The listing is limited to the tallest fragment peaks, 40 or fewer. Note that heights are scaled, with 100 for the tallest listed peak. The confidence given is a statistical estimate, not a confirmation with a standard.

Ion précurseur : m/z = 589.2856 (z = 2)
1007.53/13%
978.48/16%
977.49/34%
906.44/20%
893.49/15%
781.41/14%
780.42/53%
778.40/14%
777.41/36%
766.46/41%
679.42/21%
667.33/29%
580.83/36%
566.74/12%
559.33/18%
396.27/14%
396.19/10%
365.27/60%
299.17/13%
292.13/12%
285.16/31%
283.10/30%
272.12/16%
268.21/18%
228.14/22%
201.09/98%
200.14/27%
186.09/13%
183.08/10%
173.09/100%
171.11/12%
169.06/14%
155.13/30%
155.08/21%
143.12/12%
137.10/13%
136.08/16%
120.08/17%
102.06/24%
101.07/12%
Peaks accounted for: y1 at 155.13 | y2 at 268.21 | y3 at 396.27 | y4 at 559.33 | y6 at 777.41 | y8 at 977.49 | b2 at 201.09 | b3 at 272.12 | b2-H2O at 183.08 | a2 at 173.09 | int YQ at 292.13 | Q immonium at 101.07 | E immonium at 102.06 | Y immonium at 136.08
Interpretation: AEAESMYQIK[Label:13C(6)15N(2)] [almost certain, 99%]
Modifications: a heavy SILAC label on K10
Molecular formula: C44[13C]6H80N10[15N]2O18S
Precursor mass error: -0.8 ppm
Explained intensity: 43%
Bond coverage: 7 of 9
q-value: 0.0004
Protein match: Keratin, type II cytoskeletal 8 (KRT8, P05787)
Position in protein: 276-285
Measured neutral mass: 1176.557 Da

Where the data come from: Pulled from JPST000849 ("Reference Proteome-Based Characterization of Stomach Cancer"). Sampled organism(s): Homo sapiens. The sample: strain: MKN-74; material: cells; health: stomach cancer; fraction: fraction 7. The sample was digested using trypsin. Instrument and fragmentation method: Q Exactive, HCD.